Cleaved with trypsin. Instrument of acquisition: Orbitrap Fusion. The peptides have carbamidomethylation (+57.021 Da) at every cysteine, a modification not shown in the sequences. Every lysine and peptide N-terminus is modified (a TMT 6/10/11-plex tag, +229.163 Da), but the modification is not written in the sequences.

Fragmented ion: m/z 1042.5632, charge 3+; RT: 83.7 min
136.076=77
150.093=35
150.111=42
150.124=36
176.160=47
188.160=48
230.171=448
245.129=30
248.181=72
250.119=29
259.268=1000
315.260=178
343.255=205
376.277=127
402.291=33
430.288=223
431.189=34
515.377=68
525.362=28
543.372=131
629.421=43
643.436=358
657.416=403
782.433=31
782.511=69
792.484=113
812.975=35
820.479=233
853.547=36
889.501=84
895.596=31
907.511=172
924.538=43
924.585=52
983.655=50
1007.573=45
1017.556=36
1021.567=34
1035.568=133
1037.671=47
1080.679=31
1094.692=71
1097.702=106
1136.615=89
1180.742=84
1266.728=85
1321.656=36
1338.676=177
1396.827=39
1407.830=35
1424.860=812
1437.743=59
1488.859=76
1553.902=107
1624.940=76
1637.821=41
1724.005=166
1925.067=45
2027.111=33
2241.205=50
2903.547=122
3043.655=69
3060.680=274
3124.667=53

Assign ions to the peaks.
m/z 376.277: y1 +K
m/z 643.436: y4 +PGI
m/z 983.655: y7 +ALR
m/z 1097.702: y8 +N
m/z 1488.859: y11 +PFM(+15.99)
m/z 343.255: b1 +I
m/z 430.288: b2 +S
m/z 543.372: b3 +L
m/z 657.416: b4 +N
m/z 820.479: b5 +Y
m/z 907.511: b6 +S
m/z 1035.568: b7 +Q
m/z 1136.615: b8 +T
m/z 1338.676: b10 +SD
m/z 1437.743: b11 +V
m/z 1637.821: b13 +AE
m/z 782.511: y5-NH3
m/z 895.596: y6-NH3
m/z 1080.679: y8-NH3
m/z 1180.742: y9-CH4SO
m/z 1424.860: y11-CH4SO
m/z 1553.902: y12-CH4SO
m/z 1624.940: y13-CH4SO
m/z 1724.005: y14-CH4SO
m/z 2027.111: y17-CH4SO
m/z 525.362: b3-H2O
m/z 889.501: b6-H2O
m/z 1017.556: b7-H2O
m/z 1321.656: b10-NH3
m/z 315.260: a1
m/z 402.291: a2
m/z 515.377: a3
m/z 629.421: a4
m/z 792.484: a5
m/z 1007.573: a7
m/z 245.129: int(PF)
m/z 136.076: Y immonium
m/z 230.171: intact tag

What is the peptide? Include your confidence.
ISLNYSQTSDVAEPFM(+15.99)NALRPGIK (near certain)

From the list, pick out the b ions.
b1, b2, b3, b4, b5, b6, b7, b8, b10, b11 and b13.

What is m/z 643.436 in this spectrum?
The ion observed at m/z 643.436 is y4. It represents the last 4 residues (PGIK), charge 1+.